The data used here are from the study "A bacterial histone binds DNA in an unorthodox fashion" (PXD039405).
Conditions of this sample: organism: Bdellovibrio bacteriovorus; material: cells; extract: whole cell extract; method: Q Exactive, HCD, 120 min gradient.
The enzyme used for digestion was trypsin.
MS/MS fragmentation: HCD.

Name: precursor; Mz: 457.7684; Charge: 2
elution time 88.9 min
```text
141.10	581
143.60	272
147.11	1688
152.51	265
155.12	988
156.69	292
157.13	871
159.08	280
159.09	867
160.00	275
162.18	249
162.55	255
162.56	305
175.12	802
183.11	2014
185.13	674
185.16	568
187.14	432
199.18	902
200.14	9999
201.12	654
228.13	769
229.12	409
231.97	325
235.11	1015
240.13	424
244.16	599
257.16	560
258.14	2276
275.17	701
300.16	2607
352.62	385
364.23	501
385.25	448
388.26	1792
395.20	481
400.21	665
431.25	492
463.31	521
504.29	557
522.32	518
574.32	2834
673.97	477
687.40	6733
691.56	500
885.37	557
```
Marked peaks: y1+ +K = 147.11 | y2+ +Q = 275.17 | y3+ +L = 388.26 | y5+ +AD = 574.32 | y6+ +L = 687.40 | b2+ +NI = 228.13 | y2-H2O+ = 257.16 | y2-NH3+ = 258.14 | a2+ = 200.14 | LA-CO internal = 157.13 | LA internal = 185.13 | DL-CO internal = 201.12 | DL internal = 229.12 | LAD internal = 300.16
Sequence: NILADLQK
Assignment confidence: firm, 99%
Chemical formula: C40H71N11O13
Monoisotopic mass: 913.5233 Da
Explained intensity: 65%
Backbone bonds with an ion: 5 of 7
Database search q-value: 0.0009
Protein: Putative Lysophospholipase (Bd1415, Q6MN47)
Residues: 203-210
Neutral mass: 913.522 Da
Residues the ladder does not order: N1-I2, A4-D5